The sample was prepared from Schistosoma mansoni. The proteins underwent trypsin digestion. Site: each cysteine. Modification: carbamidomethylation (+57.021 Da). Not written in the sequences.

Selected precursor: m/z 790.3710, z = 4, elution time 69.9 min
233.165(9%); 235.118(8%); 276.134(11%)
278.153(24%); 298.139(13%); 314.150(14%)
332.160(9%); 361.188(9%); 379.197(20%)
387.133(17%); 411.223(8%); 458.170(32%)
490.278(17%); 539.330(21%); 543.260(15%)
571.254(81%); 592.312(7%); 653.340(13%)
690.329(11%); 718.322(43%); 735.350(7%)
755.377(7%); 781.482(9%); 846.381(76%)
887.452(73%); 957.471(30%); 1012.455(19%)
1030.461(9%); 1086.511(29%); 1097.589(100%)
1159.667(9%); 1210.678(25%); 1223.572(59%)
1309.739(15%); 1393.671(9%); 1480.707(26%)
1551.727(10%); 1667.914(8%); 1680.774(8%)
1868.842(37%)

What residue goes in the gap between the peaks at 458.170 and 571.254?
Gap: 113.084 | Match: leucine or isoleucine (L/I) | Residue mass: 113.084

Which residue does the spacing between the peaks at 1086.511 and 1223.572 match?
The gap equals 137.061 and corresponds to histidine (H), which has a residue mass of 137.059.

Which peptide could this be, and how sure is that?
CPEALFQPSFLGMEASGIHETTYNSIMK
Match confidence: 0.99

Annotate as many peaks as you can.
{"276.13": "internal FQ", "278.15": "y2", "298.14": "internal PEA", "314.15": "internal PSF-H2O", "332.16": "internal PSF", "387.13": "b3", "411.22": "internal PEAL", "458.17": "b4", "543.26": "a5", "571.25": "b5", "592.31": "y5", "690.33": "a6", "718.32": "b6", "755.38": "y6", "846.38": "b7", "957.47": "y8", "1012.46": "b9-H2O", "1030.46": "b9", "1086.51": "y9", "1223.57": "y10", "1393.67": "y12", "1480.71": "y13", "1680.77": "y15", "1868.84": "y17"}
Another precursor seems to contribute: SKYPLITGSLVLPIPHYPAFR (3+, m/z 790.45): b3 379.20, y4 490.28, y5 653.34, y7 887.45, y9 1097.59, b11 1159.67, y10 1210.68, y11 1309.74, y15 1667.91